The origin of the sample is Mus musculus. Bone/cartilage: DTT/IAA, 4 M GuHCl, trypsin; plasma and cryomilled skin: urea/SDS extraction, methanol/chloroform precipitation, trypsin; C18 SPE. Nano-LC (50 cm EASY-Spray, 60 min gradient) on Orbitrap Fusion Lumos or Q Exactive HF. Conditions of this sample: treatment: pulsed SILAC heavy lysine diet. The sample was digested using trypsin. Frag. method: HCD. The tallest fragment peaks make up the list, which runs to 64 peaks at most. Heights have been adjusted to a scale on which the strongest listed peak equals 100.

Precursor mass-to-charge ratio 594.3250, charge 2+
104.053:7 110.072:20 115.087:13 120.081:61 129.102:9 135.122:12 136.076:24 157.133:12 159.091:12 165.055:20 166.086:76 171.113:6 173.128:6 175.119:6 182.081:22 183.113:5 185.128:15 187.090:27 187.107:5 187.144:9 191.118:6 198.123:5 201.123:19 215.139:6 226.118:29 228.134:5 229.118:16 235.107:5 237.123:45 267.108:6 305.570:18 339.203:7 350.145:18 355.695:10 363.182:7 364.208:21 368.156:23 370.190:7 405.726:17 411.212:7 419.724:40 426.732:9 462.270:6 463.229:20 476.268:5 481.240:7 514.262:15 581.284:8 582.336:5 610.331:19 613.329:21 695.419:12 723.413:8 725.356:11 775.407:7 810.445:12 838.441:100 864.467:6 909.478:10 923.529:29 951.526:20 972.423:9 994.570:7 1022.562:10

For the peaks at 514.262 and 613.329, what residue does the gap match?
Gap of 99.067 observed, consistent with residue mass 99.068 for valine (V).

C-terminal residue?
Phenylalanine (F).

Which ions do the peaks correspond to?
- y1, 166.086
- y2, 237.123
- b2, 229.118
- b4, 514.262
- b5, 613.329
- b6++, 355.695
- b7, 838.441
- b7++, 419.724
- b8, 951.526
- b8++, 476.268
- b9, 1022.562
- b7-NH3++, 411.212
- a2, 201.123
- a7, 810.445
- a8, 923.529
- a9, 994.570
- internal IA-CO, 157.133
- internal IA, 185.128
- internal PQ-CO, 198.123
- internal PQ, 226.118
- internal PQI, 339.203
- Imm-F, 120.081

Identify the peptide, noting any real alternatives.
LDERVPQIAF
Estimated probability: 0.99

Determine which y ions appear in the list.
y1 and y2.

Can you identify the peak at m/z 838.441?
You are looking at b7 at m/z 838.441, which corresponds to the first 7 residues (LDERVPQ), charge 1+.